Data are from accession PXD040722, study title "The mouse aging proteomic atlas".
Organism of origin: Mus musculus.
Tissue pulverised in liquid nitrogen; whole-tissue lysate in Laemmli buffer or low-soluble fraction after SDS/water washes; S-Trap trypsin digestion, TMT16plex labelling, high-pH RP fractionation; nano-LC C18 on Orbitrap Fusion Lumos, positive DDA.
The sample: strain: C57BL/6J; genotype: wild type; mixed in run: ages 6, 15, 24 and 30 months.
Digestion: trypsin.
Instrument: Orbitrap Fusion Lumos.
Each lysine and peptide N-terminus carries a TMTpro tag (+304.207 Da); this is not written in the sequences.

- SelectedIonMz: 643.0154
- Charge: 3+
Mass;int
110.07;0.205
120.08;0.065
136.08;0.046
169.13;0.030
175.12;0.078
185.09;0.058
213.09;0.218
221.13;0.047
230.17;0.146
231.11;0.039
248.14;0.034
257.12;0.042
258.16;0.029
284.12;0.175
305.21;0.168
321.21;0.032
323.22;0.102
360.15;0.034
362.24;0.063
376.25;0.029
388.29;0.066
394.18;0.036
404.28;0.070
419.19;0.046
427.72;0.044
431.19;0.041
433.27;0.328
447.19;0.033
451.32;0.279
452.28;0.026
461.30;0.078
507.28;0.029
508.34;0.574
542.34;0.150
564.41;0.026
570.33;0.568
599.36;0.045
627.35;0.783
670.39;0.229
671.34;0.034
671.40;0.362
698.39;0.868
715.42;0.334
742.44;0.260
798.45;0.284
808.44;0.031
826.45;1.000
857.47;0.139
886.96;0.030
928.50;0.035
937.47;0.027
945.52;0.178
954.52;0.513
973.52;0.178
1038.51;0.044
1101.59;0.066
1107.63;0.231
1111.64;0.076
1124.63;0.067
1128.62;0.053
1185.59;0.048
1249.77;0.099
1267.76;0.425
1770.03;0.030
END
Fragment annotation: y1 +K 451.32, y2 +G 508.34, y3 +Y 671.40, y4 +A 742.44, y5 +D 857.47, y6 +P 954.52, y7 +F 1101.59, b1 +G 362.24, b2 +A 433.27, b3 +H 570.33, b4 +G 627.35, b5 +A 698.39, b6 +Q 826.45, b7 +F 973.52, b9 +PD 1185.59, b6-18 808.44, a3 542.34, a4 599.36, a5 670.39, a6 798.45, a7 945.52, internal-PD-28 185.09, internal-PD 213.09, internal-GAQ 257.12, internal-PDA 284.12, internal-FPD 360.15, internal-HGAQ 394.18, internal-FPDA 431.19, internal-PDAY 447.19, Imm-H 110.07, Imm-F 120.08, Imm-Y 136.08, tag ion 305.21
Peptide: GAHGAQFPDAYGK (0.99)
Monoisotopic mass: 1926.0245 Da; Matched intensity: 77%; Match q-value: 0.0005; Source protein: Transmembrane protein 256 (Tmem256, Q5F285); Observed mass: 1926.024 Da